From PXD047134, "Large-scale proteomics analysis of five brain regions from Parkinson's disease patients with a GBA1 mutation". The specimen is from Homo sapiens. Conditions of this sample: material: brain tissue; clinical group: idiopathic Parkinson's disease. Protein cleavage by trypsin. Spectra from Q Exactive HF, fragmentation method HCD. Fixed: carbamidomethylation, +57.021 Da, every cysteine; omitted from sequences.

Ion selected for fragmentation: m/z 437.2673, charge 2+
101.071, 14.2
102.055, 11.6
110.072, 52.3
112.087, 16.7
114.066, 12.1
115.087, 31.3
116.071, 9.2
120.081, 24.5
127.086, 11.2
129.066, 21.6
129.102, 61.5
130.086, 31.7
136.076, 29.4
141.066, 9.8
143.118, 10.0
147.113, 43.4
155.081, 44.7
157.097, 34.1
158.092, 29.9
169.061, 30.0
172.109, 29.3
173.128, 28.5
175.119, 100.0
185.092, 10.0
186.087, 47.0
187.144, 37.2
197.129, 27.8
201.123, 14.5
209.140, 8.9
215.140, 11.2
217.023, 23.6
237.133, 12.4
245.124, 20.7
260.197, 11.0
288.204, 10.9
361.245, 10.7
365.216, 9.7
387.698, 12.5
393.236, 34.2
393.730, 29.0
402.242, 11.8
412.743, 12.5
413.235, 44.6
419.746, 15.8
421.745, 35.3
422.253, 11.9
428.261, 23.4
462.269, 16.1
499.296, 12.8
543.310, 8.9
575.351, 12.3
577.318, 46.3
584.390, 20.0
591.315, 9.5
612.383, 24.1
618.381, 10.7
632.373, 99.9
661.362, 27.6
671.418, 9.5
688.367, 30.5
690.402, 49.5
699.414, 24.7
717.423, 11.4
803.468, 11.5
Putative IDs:
#1 TQRLLSR: tentative
#2 GLATRLSR: doubtful
Different peptides fit this precursor.
Precursor neutral mass: 872.520 Da
Peak annotations (best match): Imm-Q = 101.07; Imm-R-NH3 = 112.09; y1-NH3 = 158.09; y1 = 175.12; y2-NH3 = 245.12; prec-H2O 2+ = 428.26; b4 = 499.30; a5 = 584.39; b5 = 612.38; a6 = 671.42; b6 = 699.41